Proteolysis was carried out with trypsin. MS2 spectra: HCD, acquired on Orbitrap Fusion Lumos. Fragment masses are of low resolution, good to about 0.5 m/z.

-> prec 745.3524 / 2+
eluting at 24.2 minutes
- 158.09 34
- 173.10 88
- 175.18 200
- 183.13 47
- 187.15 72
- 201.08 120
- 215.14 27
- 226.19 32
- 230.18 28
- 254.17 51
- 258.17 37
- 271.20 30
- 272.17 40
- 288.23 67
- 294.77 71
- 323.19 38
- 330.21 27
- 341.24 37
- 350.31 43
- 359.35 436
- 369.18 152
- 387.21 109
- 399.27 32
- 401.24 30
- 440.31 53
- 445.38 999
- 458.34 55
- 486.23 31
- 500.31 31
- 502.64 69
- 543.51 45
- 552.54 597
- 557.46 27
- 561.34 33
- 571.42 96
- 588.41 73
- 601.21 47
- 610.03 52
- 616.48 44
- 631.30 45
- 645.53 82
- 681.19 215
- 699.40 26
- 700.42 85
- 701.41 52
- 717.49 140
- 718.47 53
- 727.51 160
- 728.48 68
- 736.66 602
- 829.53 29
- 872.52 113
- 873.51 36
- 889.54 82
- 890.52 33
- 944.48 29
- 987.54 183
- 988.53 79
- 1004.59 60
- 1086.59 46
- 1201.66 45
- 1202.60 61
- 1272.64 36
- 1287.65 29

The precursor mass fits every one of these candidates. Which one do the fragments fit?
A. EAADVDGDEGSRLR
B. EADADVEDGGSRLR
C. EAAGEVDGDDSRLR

It is A, EAADVDGDEGSRLR. Tally of matched b and y ions: 18 for A, 14 for B and 10 for C.

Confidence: very strong
Peak labels:
158.09: y1-NH3
173.10: a2
175.18: y1
183.13: b2-H2O
201.08: b2
254.17: b3-H2O
271.20: y2-NH3
272.17: b3
288.23: y2
369.18: b4-H2O
387.21: b4
445.38: y8 2+
458.34: a5
486.23: b5
552.54: y10 2+
571.42: y5-NH3
588.41: y5
601.21: b6
610.03: y11 2+
645.53: y12 2+
681.19: y13 2+
699.40: y6-H2O
700.42: y6-NH3
717.49: y6
718.47: y6 M+1
736.66: precursor-H2O 2+
872.52: y8-NH3
873.51: y8-NH3 M+1
889.54: y8
890.52: y8 M+1
987.54: y9-NH3
988.53: y9-NH3 M+1
1004.59: y9
1086.59: y10-NH3
1201.66: y11-NH3
1202.60: b12
1272.64: y12-NH3
1287.65: a13